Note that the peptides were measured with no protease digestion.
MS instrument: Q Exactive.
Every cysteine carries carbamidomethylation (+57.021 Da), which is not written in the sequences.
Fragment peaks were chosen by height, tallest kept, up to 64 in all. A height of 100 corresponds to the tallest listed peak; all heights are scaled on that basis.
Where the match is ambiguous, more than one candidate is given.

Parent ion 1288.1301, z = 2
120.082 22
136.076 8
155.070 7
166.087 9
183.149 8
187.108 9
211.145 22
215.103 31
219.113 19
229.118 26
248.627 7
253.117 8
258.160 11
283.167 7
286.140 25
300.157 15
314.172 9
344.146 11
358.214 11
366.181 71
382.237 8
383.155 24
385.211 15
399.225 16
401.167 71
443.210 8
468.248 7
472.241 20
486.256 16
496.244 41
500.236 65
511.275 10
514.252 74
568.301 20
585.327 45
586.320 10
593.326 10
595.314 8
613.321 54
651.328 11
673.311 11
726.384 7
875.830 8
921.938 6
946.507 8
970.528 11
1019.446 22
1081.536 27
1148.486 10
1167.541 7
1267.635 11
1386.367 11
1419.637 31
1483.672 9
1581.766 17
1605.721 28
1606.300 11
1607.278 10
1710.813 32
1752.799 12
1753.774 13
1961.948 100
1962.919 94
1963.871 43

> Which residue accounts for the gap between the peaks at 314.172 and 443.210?
The spacing comes out at 129.038. That corresponds to glutamate (E), residue mass 129.043.

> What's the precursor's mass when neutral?
2574.246 Da, the result of (m/z minus 1.00728) times 2.

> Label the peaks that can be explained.
166.087  y1
253.117  y2
1019.446  y8
1148.486  y9
1419.637  y12
1605.721  y13
1752.799  y14
1962.919  y16
215.103  b2
314.172  b3
443.210  b4
500.236  b5
613.321  b6
970.528  b9
595.314  b6-H2O
187.108  a2
472.241  a5
286.140  int(VEG)
300.157  int(EGI)
344.146  int(DVE)
358.214  int(PLF)
399.225  int(VEGI)
401.167  int(DVEG)
120.082  imm. F

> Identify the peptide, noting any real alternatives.
#1 VDVEGIPLFWSIAEHWSQVESF (99%)

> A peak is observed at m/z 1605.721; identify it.
The ion y13 gives the peak at m/z 1605.721; it corresponds to the last 13 residues (WSIAEHWSQVESF), charge 1+.

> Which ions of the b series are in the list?
b2, b3, b4, b5, b6 and b9.